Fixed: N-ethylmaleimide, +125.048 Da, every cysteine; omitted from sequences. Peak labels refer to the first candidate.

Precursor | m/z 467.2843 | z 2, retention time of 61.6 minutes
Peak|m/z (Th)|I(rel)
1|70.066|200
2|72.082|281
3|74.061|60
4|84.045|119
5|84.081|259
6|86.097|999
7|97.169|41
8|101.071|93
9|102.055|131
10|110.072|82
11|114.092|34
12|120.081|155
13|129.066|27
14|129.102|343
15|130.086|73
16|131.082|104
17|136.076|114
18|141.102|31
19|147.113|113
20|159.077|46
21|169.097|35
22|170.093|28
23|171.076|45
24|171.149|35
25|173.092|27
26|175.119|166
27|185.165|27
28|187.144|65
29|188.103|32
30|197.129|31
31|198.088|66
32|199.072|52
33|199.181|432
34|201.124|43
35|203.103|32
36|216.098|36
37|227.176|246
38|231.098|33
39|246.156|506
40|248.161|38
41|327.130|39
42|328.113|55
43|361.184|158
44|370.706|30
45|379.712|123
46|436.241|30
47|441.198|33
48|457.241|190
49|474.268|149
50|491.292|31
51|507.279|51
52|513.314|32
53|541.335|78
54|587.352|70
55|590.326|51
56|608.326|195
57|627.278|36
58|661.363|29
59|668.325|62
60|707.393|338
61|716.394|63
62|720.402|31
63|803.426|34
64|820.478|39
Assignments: 147.11: y1 +K; 248.16: y2 +T; 436.24: y4 +TS; 507.28: y5 +A; 608.33: y6 +T; 707.39: y7 +V; 820.48: y8 +L; 227.18: b2 +LL; 129.10: y1-H2O; 130.09: y1-NH3; 199.18: a2; 72.08: immonium V; 74.06: immonium T; 84.08: immonium K-NH3; 86.10: immonium L/I
Rank 1: LLVTATSTK
Confidence in the match: high, 99%
Calculated mass: 932.5542 Da
Intensity explained: 48%
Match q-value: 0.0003
From protein: Muscle-specific protein 300 kDa, isoform G (Msp300, M9MRJ4)
Order taken from the database: T6-S7
Looks chimeric with: QSELLDAR (2+), giving 175.12: y1; 216.10: b2; 246.16: y2; 361.18: y3; 474.27: y4; 587.35: y5; 716.39: y6; 803.43: y7

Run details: The sample derives from Drosophila melanogaster. Experimental condition: strain: S2R+; material: cells; genotype: control knockdown (lacZ dsRNA). The digesting enzyme was trypsin. Instrument: Q Exactive Plus; fragmentation: HCD.